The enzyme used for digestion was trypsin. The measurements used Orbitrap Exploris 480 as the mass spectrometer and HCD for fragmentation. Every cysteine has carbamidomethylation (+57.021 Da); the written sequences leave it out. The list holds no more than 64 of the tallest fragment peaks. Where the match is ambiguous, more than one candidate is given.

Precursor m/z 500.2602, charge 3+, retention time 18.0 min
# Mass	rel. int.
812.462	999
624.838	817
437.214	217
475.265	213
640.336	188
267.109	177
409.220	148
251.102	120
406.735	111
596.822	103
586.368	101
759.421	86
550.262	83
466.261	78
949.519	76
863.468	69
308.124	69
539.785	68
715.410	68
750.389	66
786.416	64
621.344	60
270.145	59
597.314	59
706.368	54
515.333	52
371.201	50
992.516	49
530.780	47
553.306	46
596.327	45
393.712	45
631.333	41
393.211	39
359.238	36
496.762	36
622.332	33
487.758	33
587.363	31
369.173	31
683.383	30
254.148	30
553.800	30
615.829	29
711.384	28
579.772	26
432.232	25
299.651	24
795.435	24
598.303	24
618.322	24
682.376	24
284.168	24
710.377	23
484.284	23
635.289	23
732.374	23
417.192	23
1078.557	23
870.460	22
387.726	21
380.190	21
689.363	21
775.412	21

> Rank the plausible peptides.
SYGIEHPEAGVALR
Posterior probability: 99%

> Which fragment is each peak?
812.462	y8
624.838	y12^2
437.214	int. GIEH
475.265	y9^2
267.109	int. EH
251.102	b2
406.735	y8^2
586.368	y6
466.261	y9-H2O^2
949.519	y9
308.124	b3
539.785	y10^2
715.410	y7
706.368	y13^2
515.333	y5
530.780	y10-H2O^2
596.327	y11^2
359.238	y3
615.829	y12-H2O^2
795.435	y8-NH3
1078.557	y10
380.190	int. IEH
Likely interfering peptide: GYSSLELEHLSHK (3+, m/z 500.59): y3 371.201, y4 484.284, y5 621.344, y6 750.389, y7 863.468, y8 992.516